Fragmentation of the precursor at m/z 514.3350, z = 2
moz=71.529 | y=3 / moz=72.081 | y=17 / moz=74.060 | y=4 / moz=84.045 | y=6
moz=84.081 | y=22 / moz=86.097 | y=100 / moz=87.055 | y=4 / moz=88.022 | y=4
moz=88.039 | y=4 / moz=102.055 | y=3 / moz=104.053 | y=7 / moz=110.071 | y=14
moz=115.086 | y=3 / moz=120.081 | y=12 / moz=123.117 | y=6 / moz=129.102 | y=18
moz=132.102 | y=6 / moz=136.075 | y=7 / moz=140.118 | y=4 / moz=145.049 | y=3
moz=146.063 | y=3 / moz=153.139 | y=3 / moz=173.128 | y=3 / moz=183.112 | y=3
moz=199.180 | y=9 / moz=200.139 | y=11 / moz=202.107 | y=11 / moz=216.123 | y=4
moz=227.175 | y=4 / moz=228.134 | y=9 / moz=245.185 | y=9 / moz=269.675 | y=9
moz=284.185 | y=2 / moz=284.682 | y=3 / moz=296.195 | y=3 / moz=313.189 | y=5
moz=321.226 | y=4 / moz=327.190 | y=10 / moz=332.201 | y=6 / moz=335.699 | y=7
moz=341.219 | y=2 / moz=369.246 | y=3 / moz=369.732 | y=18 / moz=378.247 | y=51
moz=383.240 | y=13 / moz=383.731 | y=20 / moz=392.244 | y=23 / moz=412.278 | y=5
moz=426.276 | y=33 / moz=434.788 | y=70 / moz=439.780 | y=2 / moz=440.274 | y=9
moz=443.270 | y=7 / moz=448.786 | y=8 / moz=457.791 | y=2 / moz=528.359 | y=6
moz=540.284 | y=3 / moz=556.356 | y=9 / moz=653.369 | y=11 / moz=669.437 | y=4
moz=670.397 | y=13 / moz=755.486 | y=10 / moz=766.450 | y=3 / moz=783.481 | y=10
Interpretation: RTGKINLLI
Chance of being right: 98%
Formula: C46H86N14O12
Theoretical neutral mass: 1026.6550 Da
Matched intensity: 46%
Bond coverage: 5 of 8
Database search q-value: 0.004
Protein's organism: Homo sapiens
Measured neutral mass: 1026.655 Da
Residues whose order the peaks leave open: R1-K4
Peak assignments:
m/z 132.10: y1
m/z 245.19: y2
m/z 443.27: b4
m/z 556.36: b5
m/z 670.40: b6
m/z 335.70: b6 2+
m/z 783.48: b7
m/z 392.24: b7 2+
m/z 448.79: b8 2+
m/z 227.18: y2-H2O
m/z 269.68: b5-H2O 2+
m/z 653.37: b6-NH3
m/z 327.19: b6-NH3 2+
m/z 766.45: b7-NH3
m/z 383.24: b7-H2O 2+
m/z 383.73: b7-NH3 2+
m/z 439.78: b8-H2O 2+
m/z 440.27: b8-NH3 2+
m/z 528.36: a5
m/z 755.49: a7
m/z 341.22: int(INL)
m/z 74.06: imm(T)
m/z 84.08: imm(K-NH3)
m/z 86.10: imm(L/I)
m/z 87.06: imm(N)

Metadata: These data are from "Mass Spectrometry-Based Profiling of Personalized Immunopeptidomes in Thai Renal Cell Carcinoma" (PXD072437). Sampled organism(s): Homo sapiens. No enzymatic digestion preceded the measurement of these peptides. Acquired on Q Exactive HF.